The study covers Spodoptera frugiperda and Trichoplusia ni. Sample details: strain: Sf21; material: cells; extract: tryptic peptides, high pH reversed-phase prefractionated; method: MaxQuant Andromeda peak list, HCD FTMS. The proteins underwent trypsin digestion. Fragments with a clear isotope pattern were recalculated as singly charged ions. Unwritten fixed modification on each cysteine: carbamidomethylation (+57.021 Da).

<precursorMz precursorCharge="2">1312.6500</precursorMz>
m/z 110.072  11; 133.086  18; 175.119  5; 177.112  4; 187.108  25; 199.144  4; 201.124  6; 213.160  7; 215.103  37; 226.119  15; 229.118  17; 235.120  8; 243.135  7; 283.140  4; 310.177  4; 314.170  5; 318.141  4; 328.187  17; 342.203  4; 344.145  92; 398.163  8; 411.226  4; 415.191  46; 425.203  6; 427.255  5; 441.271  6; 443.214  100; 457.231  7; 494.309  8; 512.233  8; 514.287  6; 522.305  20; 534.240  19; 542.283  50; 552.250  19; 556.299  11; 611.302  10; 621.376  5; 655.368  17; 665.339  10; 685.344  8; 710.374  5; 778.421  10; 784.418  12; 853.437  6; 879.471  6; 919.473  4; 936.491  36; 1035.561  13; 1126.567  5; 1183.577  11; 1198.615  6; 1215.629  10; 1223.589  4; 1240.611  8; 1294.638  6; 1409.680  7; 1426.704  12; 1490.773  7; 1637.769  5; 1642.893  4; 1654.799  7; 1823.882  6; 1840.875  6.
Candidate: DVEVVLESVNNNNYVGTILHPQGN
Certainty: confident, 99%
Formula: C113H178N32O40; Calculated monoisotopic mass: 2623.2878 Da; Intensity explained: 75%; Neutral mass: 2623.285 Da; Residues the ladder does not order: D1-V2, S8-V9, N10-Y14, Q22-N24
Ion assignments: y3 at 318.141; y4 at 415.191; y5 at 552.250; y6 at 665.339; y7 at 778.421; y8 at 879.471; y9 at 936.491; y10 at 1035.561; y15 at 1654.799; b2 at 215.103; b3 at 344.145; b4 at 443.214; b5 at 542.283; b6 at 655.368; b7 at 784.418; y4-NH3 at 398.163; y9-NH3 at 919.473; y15-NH3 at 1637.769; y17-NH3 at 1823.882; b4-H2O at 425.203; b8-H2O at 853.437; b12-H2O at 1294.638; a2 at 187.108; a5 at 514.287; int VV at 199.144; int VE-CO at 201.124; int VL at 213.160; int PQ at 226.119; int VE at 229.118; int HP at 235.120; int LE at 243.135; int PQG at 283.140; int VEV-H2O at 310.177; int VEV at 328.187; int VLE at 342.203; int VEVV at 427.255; int EVVL at 441.271; imm H at 110.072